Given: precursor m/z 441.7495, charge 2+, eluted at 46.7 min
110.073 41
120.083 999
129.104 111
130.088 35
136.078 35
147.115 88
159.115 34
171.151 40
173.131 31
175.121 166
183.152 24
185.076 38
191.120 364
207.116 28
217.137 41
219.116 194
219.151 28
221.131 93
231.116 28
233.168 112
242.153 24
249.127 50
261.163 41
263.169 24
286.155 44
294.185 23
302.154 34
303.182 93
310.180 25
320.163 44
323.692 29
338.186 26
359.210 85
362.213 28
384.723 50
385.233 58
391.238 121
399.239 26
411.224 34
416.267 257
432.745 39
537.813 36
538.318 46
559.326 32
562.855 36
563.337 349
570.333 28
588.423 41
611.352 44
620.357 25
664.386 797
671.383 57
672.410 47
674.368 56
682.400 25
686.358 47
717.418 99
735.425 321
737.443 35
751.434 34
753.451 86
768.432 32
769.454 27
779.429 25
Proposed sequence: FATFLQR (99%)
Mods: none
Precursor error: +9.6 ppm
Backbone bonds with an ion: 6 of 6
From protein: Exonuclease 1 (EXO1, Q9UQ84)
Residues whose order the peaks leave open: none
Annotated peaks:
110.073 41 n/a
120.083 999 F immonium
129.104 111 n/a
130.088 35 n/a
136.078 35 n/a
147.115 88 n/a
159.115 34 n/a
171.151 40 n/a
173.131 31 n/a
175.121 166 y1
183.152 24 n/a
185.076 38 n/a
191.120 364 a2
207.116 28 n/a
217.137 41 n/a
219.116 194 b2
219.151 28 n/a
221.131 93 internal TF-28
231.116 28 internal TF-18
233.168 112 internal FL-28
242.153 24 internal LQ
249.127 50 internal TF
261.163 41 internal FL
263.169 24 n/a
286.155 44 y2-17
294.185 23 n/a
302.154 34 b3-18
303.182 93 y2
310.180 25 n/a
320.163 44 b3
323.692 29 y5-18(2+)
338.186 26 n/a
359.210 85 y6-18(2+)
362.213 28 internal TFL
384.723 50 n/a
385.233 58 n/a
391.238 121 n/a
399.239 26 y3-17
411.224 34 n/a
416.267 257 y3
432.745 39 p-18(2+)
537.813 36 n/a
538.318 46 n/a
559.326 32 n/a
562.855 36 n/a
563.337 349 y4
570.333 28 n/a
588.423 41 n/a
611.352 44 n/a
620.357 25 n/a
664.386 797 y5
671.383 57 n/a
672.410 47 n/a
674.368 56 n/a
682.400 25 n/a
686.358 47 n/a
717.418 99 y6-18
735.425 321 y6
737.443 35 n/a
751.434 34 n/a
753.451 86 n/a
768.432 32 n/a
769.454 27 n/a
779.429 25 n/a

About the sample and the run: Sampled organism(s): Homo sapiens. The digestion used trypsin. Dissociation method: HCD.